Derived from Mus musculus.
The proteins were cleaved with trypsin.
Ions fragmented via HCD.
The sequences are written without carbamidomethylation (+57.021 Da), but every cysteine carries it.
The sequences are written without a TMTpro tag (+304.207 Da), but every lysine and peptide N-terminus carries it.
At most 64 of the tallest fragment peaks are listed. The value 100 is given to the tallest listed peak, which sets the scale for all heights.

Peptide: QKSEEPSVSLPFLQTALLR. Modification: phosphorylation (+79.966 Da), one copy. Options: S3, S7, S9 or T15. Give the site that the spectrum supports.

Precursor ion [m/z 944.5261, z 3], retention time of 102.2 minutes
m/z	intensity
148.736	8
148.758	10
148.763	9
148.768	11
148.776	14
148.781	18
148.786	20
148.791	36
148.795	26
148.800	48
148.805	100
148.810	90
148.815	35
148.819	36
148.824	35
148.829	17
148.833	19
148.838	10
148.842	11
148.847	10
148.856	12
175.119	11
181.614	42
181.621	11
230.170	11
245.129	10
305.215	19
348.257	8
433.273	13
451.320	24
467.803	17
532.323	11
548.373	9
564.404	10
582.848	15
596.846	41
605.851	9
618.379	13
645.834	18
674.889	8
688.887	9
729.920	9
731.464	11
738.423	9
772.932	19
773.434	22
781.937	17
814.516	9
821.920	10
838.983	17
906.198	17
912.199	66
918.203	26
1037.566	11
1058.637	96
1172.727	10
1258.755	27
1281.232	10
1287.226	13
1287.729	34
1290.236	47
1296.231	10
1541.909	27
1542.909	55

The position is S3, as in QKS(+79.97)EEPSVSLPFLQTALLR. On the basis of b5(2+) at 645.834 and y14 at 1541.909, the site that fits is S3, not S7. b5(2+) at 645.834, y11 at 1258.755 and y14 at 1541.909 will fit S3 but will not fit S9. Evidence: y9 at 1058.637, y11 at 1258.755 and y14 at 1541.909. Fits S3. Does not fit T15.

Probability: 99%
Peak annotations: y1 at 175.12; whole tag at 305.22; b1 at 433.27; b3-H3PO4(2+) at 467.80; b4-H3PO4(2+) at 532.32; b5-H3PO4(2+) at 596.85; b5(2+) at 645.83; b7-H3PO4(2+) at 688.89; b8-H3PO4(2+) at 738.42; b9-H3PO4(2+) at 781.94; y7 at 814.52; b9-H2O(2+) at 821.92; y9 at 1058.64; y11 at 1258.76; y14 at 1541.91